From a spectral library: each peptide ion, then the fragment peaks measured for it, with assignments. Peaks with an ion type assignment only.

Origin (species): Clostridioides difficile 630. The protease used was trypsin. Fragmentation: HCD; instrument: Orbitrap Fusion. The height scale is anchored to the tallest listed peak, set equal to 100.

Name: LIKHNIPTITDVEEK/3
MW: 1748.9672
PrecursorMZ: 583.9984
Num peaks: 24
147.113 23 y1
171.112 18 int. PT-CO
181.097 16 int. PT-H2O
187.144 100 int. TI-CO
199.108 20 int. PT
199.181 42 a2
215.139 17 int. TI
252.109 20 int. HN
258.145 28 y2-H2O
276.154 24 y2
303.689 26 b5^2
387.190 20 y3-H2O
405.198 19 y3
474.320 21 b4-H2O
493.284 38 int. IKHN
504.267 35 y4
528.269 16 int. PTITD
606.375 48 b5
619.293 25 y5
719.457 42 b6
720.340 69 y6
833.427 47 y7
934.473 47 y8
1031.527 56 y9
Estimated probability: 99%